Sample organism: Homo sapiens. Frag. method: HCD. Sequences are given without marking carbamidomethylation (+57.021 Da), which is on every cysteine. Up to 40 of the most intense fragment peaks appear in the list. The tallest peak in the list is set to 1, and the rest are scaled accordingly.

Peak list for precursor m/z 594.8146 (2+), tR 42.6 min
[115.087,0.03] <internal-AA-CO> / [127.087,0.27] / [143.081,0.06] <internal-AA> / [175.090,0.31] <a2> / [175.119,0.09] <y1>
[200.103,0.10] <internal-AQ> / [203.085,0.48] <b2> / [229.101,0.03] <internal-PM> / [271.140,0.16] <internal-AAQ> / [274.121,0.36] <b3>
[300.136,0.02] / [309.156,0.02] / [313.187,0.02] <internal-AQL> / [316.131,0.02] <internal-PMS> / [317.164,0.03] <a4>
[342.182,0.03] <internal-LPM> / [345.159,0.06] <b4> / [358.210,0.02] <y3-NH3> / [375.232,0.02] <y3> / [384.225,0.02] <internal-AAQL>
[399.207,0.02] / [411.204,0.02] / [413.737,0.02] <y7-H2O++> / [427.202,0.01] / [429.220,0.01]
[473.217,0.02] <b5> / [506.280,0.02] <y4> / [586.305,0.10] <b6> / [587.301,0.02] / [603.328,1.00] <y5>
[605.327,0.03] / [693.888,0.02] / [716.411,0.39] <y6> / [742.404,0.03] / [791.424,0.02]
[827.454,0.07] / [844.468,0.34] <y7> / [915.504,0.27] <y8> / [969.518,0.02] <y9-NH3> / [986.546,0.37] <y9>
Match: AMAAQLPMSIR, 99%
Bond coverage: 8 of 10
Protein: AT-rich interactive domain-containing protein 3A (ARID3A, Q99856)
Protein's organism: Homo sapiens
Precursor neutral mass: 1187.615 Da
Residues the ladder does not order: A1-M2, S9-I10